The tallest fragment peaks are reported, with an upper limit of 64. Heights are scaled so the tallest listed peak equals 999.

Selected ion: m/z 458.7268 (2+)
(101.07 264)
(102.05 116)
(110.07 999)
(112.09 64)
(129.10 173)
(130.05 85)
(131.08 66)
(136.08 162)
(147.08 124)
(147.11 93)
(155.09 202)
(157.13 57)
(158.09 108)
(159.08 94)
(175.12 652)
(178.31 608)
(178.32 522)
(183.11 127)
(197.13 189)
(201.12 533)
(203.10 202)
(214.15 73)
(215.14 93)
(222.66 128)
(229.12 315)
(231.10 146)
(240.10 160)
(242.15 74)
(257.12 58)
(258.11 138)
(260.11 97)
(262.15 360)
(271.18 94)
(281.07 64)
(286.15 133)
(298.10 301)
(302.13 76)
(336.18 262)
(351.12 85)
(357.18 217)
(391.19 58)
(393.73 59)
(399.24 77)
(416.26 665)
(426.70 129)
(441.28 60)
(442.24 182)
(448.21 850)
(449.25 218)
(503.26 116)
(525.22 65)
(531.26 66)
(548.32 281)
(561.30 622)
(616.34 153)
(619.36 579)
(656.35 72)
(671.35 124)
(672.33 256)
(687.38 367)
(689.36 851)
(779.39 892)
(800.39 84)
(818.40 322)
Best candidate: HC[+57.0215]APYLR (0.98)
Chemical formula: C40H61N13O10S; Monoisotopic mass: 915.4385 Da; Mass error: +0.6 ppm; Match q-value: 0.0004; Neutral mass: 915.439 Da; Residues the ladder does not order: P4-L6
Peak labels: 175.12 [y1], 548.32 [y4], 619.36 [y5], 779.39 [y6], 298.10 [b2], 158.09 [y1-NH3], 271.18 [y2-NH3], 351.12 [b3-H2O], 110.07 [Imm-H], 112.09 [Imm-R-NH3], 136.08 [Imm-Y]
Likely also present: TEALQAER [z=2] - 231.10 [b2], 302.13 [b3], 503.26 [y4], 616.34 [y5], 687.38 [y6]

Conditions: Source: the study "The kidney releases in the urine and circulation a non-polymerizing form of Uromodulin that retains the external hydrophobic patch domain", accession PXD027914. Sample conditions: organism: Homo sapiens; method: Orbitrap Fusion Lumos, trypsin digest, EThcD. Cleaved with trypsin. The experiment used HCD for fragmentation.